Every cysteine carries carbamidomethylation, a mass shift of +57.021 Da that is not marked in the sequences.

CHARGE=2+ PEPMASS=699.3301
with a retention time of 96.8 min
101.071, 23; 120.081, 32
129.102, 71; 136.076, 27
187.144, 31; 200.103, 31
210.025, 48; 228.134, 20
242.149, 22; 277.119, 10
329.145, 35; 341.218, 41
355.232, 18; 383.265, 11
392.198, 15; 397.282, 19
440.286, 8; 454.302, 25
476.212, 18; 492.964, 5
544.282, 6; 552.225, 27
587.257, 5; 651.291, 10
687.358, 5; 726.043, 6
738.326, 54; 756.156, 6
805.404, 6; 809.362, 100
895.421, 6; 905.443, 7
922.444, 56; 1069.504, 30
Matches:
* AGAEFLASVCNMK 99%
Mods: only the fixed ones | Mass error: -1.6 ppm | Matched intensity: 61% | Bond coverage: 8 of 12 | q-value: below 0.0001 | Protein's organism: Caenorhabditis elegans
Peak assignments: {"a2": 101.071, "immonium F": 120.081, "y1-H2O": 129.102, "b3": 200.103, "internal EF": 277.119, "b4": 329.145, "y3": 392.198, "b5": 476.212, "y4": 552.225, "y5": 651.291, "y6": 738.326, "y7": 809.362, "y8": 922.444, "y9": 1069.504}

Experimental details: The sample analysed here came from Caenorhabditis elegans. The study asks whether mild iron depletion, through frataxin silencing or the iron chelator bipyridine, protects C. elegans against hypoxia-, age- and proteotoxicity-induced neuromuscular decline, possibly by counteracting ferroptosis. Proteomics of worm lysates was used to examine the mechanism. Experimental condition: material: whole worms; extract: tryptic digest of worm lysate. The peptides result from digestion with trypsin. The peptides were measured on Q Exactive.